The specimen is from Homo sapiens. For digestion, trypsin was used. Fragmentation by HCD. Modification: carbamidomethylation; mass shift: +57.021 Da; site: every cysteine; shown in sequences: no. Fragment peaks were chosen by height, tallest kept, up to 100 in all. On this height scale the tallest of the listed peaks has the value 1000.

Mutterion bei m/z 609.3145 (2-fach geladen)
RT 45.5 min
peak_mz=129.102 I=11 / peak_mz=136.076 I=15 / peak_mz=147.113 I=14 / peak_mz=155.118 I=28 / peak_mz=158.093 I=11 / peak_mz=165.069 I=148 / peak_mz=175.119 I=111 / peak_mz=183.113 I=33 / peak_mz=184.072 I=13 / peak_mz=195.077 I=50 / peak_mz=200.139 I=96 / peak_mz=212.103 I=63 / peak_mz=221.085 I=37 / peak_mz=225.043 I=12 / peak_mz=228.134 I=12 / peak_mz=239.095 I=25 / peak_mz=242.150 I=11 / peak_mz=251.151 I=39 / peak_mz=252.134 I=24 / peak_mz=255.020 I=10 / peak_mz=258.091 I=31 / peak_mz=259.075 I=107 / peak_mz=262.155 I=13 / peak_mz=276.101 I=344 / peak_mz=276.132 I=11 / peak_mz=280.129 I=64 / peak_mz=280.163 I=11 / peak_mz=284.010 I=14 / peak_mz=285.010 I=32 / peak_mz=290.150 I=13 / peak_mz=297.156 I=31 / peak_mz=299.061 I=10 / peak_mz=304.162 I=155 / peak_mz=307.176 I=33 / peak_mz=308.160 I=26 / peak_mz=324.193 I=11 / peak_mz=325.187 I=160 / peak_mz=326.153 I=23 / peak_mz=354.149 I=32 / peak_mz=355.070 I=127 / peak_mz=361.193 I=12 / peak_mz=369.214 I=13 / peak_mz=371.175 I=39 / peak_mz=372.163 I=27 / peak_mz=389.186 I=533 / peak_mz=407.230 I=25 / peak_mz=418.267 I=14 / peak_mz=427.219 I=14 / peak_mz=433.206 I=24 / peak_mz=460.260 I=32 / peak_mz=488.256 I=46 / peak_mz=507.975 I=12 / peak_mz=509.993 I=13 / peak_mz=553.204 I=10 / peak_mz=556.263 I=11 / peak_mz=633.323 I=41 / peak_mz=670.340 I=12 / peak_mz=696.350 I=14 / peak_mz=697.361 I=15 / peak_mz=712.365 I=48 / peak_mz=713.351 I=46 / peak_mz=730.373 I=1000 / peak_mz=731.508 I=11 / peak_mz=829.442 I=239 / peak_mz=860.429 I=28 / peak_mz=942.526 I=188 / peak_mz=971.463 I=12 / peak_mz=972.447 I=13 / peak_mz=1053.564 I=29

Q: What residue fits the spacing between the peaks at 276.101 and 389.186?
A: Here the gap is 113.085, a match for leucine or isoleucine (L/I) with its residue mass of 113.084.

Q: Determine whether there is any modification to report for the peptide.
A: Yes, the peptide is modified: oxidation on M1.

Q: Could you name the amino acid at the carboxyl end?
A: R, that is, arginine.

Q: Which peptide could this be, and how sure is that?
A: M(+15.99)QLVPSIEER (confidence 0.99)

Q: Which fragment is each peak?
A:
158.093,y1-NH3
175.119,y1
212.103,b2-CH4SO
242.150,internal QL
258.091,b2-H2O
259.075,b2-NH3
276.101,b2
304.162,y2
308.160,y5-H2O++
325.187,b3-CH4SO
361.193,a3
371.175,b3-H2O
372.163,b3-NH3
389.186,b3
427.219,internal PSIE
433.206,y3
460.260,a4
488.256,b4
556.263,internal PSIEE
633.323,y5
712.365,y6-H2O
713.351,y6-NH3
730.373,y6
829.442,y7
942.526,y8
1053.564,y9-NH3

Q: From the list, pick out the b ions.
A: b2, b3 and b4.